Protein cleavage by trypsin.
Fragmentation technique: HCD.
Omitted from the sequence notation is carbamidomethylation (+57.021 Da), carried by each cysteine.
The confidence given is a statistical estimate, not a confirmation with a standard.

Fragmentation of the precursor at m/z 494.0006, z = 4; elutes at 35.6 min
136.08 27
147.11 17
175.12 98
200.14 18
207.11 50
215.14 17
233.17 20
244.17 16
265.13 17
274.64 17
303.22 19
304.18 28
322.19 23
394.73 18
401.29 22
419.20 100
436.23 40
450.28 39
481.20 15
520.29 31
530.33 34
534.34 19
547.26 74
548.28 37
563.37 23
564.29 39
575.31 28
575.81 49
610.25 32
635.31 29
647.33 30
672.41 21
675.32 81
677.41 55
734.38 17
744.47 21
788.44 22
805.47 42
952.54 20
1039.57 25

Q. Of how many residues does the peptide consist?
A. It contains 15 residues.

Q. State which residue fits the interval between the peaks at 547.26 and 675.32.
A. It works out to 128.06, which fits glutamine (Q) (residue mass 128.06).

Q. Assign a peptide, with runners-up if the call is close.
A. RFDQQMQSFQNLFKR
Confidence: 99%

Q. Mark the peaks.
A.
- y1, 175.12
- b4-H2O 2+, 265.13
- y2, 303.22
- b2, 304.18
- y6-NH3 2+, 394.73
- b3, 419.20
- y3, 450.28
- y8 2+, 520.29
- b4, 547.26
- y4, 563.37
- y9-H2O 2+, 575.31
- y9-NH3 2+, 575.81
- a5, 647.33
- b5, 675.32
- y5, 677.41
- y6-NH3, 788.44
- y6, 805.47
- y7, 952.54
- y8, 1039.57
Likely co-fragmented peptide: HDLDELNIEIIR [z=3] - y3 401.29, b4 481.20, y4 530.33, b5 610.25